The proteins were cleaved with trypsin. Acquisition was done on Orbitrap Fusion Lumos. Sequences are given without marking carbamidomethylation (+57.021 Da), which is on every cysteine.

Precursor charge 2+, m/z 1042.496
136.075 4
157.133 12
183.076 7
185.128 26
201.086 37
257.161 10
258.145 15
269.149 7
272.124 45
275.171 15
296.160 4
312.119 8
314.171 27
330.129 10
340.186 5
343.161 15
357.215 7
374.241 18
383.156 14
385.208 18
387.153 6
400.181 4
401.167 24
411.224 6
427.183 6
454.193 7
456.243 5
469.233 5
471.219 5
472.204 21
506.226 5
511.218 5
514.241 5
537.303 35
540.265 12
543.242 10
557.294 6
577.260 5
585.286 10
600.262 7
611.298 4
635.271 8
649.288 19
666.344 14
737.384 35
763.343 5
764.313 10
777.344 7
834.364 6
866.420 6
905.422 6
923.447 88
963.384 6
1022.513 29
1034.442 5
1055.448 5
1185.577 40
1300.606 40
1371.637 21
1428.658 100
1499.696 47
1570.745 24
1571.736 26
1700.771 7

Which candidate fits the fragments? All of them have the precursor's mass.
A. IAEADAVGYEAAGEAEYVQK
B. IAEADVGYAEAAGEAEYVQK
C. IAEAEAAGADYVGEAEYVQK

C, which is IAEAEAAGADYVGEAEYVQK. Matched b and y ion counts: 10 for A, 11 for B and 18 for C.

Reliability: firm, 99%
Ion assignments:
275.171	y2
374.241	y3
537.303	y4
666.344	y5
737.384	y6
866.420	y7
923.447	y8
1022.513	y9
1185.577	y10
1300.606	y11
1371.637	y12
1428.658	y13
1499.696	y14
1570.745	y15
185.128	b2
314.171	b3
385.208	b4
585.286	b6
257.161	y2-H2O
258.145	y2-NH3
357.215	y3-NH3
296.160	b3-H2O
157.133	a2
557.294	a6
183.076	internal AE-H2O
201.086	internal AE
272.124	internal AEA
312.119	internal EAE-H2O
330.129	internal EAE
343.161	internal AEAA
387.153	internal GEAE
401.167	internal AEAE
136.075	imm Y
1571.736	y15 isotope